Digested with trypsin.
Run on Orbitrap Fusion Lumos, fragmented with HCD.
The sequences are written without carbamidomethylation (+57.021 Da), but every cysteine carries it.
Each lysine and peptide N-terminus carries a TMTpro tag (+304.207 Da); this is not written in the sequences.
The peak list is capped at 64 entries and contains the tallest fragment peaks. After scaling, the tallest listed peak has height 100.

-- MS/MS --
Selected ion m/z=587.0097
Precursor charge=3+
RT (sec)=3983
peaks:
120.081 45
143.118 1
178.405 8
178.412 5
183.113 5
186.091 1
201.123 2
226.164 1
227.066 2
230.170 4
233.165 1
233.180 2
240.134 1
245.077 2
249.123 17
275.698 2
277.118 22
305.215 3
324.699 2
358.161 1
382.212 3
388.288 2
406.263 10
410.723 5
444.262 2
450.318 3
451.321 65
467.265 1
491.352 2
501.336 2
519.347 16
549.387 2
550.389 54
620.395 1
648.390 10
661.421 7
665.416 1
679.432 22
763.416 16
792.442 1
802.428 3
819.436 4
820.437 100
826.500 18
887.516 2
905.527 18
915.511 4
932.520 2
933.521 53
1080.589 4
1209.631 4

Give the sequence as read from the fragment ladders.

The precursor at m/z 587.0097 with charge 3+ has a neutral mass of 1758.007 Da.

y series | from C-terminus | start H2O + H+ (19.018):
y1 451.321: +432.303 = K(+304.21)
y2 550.389: +99.068 = V
y3 679.432: +129.043 = E
y4 826.500: +147.068 = F
From the last y ion to the intact peptide (MH+): 932.51 = residues left unassigned

For the b series, read from the N-terminus and start from a proton (1.007):
b1 406.263: +405.256 = T with the terminal +304.21
b2 519.347: +113.084 = L/I
b3 648.390: +129.043 = E
b4 763.416: +115.026 = D
b5 820.437: +57.021 = G
b6 933.521: +113.084 = L/I
b7 1080.589: +147.068 = F
b8 1209.631: +129.042 = E
How far from the last b ion to MH+ minus water? 531.37 = a gap consistent with K(+304.21) + V

TIEDGIFEVK matches; calculated mass 1758.006 Da. The ladders do not distinguish L from I.

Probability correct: 99%
Explained peaks:
* 820.437 = b5
* 451.321 = y1
* 550.389 = y2
* 933.521 = b6
* 120.081 = immonium F
* 277.118 = int. FE
* 679.432 = y3
* 905.527 = a6
* 826.500 = y4
* 249.123 = int. FE-CO
* 519.347 = b2
* 763.416 = b4
* 406.263 = b1
* 648.390 = b3
* 661.421 = y3-H2O
* 1209.631 = b8
* 1080.589 = b7
* 915.511 = b6-H2O
* 305.215 = whole tag
* 802.428 = b5-H2O
* 245.077 = int. ED
* 227.066 = int. ED-H2O
* 275.698 = y2^2+
* 501.336 = b2-H2O
* 491.352 = a2
* 226.164 = y1^2+
* 792.442 = a5
* 358.161 = int. IED
* 620.395 = a3